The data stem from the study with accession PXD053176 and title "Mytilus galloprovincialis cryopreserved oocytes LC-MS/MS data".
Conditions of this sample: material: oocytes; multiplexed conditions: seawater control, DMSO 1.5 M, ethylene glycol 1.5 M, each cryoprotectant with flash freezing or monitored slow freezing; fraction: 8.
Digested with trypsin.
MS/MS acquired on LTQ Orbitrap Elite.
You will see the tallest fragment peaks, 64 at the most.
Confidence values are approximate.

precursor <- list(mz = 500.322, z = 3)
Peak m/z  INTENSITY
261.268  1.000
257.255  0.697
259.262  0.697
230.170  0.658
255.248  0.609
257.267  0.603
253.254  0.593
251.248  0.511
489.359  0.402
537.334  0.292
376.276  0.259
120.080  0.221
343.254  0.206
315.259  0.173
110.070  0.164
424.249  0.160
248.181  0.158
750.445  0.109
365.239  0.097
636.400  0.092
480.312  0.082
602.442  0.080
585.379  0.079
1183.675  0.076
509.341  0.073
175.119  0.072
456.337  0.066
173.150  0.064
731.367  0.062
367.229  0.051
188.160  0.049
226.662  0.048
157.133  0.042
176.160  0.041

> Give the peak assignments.
y1 (376.276) | y2 (489.359) | y3 (602.442) | b1 (367.229) | b2 (424.249) | b3 (537.334) | b4 (636.400) | b5 (750.445) | a3 (509.341) | Imm-H (110.070) | Imm-F (120.080) | intact tag (230.170)

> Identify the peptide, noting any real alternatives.
[+229.1629]-HGLVNFIIK[+229.1629]
Estimated confidence: high, 99%

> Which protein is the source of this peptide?
Large subunit ribosomal protein L24 (MGAL_10B044372, A0A8B6G5A6), residues 101 to 109.

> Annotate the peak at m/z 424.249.
That peak, m/z 424.249, is b2: the first 2 residues (HG), charge 1+.